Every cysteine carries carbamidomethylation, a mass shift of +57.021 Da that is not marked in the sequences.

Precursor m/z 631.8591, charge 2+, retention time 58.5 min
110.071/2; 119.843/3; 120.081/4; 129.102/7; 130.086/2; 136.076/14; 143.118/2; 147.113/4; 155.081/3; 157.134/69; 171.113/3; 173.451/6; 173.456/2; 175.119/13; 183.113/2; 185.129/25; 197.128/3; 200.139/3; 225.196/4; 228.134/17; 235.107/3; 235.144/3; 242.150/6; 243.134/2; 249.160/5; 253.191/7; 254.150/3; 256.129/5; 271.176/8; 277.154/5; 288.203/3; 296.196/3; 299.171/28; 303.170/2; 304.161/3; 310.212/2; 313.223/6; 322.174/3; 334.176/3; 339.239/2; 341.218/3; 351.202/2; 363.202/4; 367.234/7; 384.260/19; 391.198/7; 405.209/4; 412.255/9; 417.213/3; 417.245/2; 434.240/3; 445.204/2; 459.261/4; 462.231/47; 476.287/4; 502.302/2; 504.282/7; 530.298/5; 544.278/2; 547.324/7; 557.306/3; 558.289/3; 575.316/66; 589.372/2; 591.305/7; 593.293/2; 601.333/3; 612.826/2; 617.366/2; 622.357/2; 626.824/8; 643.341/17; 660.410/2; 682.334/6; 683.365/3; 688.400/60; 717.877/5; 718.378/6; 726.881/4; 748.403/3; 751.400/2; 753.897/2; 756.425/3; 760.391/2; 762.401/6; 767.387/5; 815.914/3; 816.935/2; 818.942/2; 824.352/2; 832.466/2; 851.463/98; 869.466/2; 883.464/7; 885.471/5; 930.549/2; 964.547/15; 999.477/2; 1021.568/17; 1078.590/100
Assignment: ALGGLYIIGTER
Estimated confidence: high
Alternatives: none
Modified residues: none
Chemical formula: C57H95N15O17
Monoisotopic mass: 1261.7030 Da
Share of listed intensity explained: 72%
Residues the ladder does not order: A1-L2
Ion assignments: y1+ at 175.12 | y2+ at 304.16 | y3+ at 405.21 | y4+ at 462.23 | y7+ at 851.46 | y8+ at 964.55 | y9+ at 1021.57 | y10+ at 1078.59 | b2+ at 185.13 | b3+ at 242.15 | b4+ at 299.17 | b5+ at 412.26 | b6+ at 575.32 | b7+ at 688.40 | y4-NH3+ at 445.20 | y5-NH3+ at 558.29 | b6-H2O+ at 557.31 | a2+ at 157.13 | a4+ at 271.18 | a5+ at 384.26 | a6+ at 547.32 | a7+ at 660.41 | internal LG-CO at 143.12 | internal LG at 171.11 | internal LGG at 228.13 | internal LY-CO at 249.16 | internal LY at 277.15 | internal GLY at 334.18 | internal LGGL at 341.22 | internal GGLY at 391.20 | immonium Y at 136.08

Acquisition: Species listed for the study: Sulfurospirillum multivorans and Sulfurospirillum cavolei NBRC 109482. Digestion protease: trypsin. Fragmentation was carried out by HCD, with Orbitrap Fusion as the instrument.